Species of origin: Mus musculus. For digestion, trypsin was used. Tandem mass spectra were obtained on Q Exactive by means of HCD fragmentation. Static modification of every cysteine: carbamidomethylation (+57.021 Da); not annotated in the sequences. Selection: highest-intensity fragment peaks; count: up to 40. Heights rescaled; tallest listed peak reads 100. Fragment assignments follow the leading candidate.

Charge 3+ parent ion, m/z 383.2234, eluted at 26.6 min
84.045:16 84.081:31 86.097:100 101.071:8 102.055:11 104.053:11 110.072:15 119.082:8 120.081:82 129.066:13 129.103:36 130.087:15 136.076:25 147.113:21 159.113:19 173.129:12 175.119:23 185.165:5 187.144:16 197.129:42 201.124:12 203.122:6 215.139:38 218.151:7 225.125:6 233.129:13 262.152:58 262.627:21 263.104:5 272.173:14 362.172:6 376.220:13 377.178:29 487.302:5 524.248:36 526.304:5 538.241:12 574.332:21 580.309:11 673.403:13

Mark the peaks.
84.081 is immonium K-NH3 | 86.097 is immonium L/I | 120.081 is immonium F | 129.103 is y(1)-H2O+ | 130.087 is y(1)-NH3+ | 147.113 is y(1)+ | 263.104 is b(2)+ | 362.172 is b(3)+ | 574.332 is p++ | 673.403 is y(7)+

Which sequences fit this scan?
FDVIVNGKAGK
Confidence: 0.99
Not ruled out: none in contention

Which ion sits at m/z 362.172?
The annotation at m/z 362.172 is b(3)+, which stands for the first 3 residues (FDV), charge 1+.

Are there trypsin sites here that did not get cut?
The enzyme failed to cut after K8, giving a count of 1.

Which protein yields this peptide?
P2X purinoceptor 5 (P2rx5, Q91VE2), residues 320 to 330.

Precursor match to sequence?
The theoretical value, m/z 383.2205, yields a relative error of +7.5 ppm.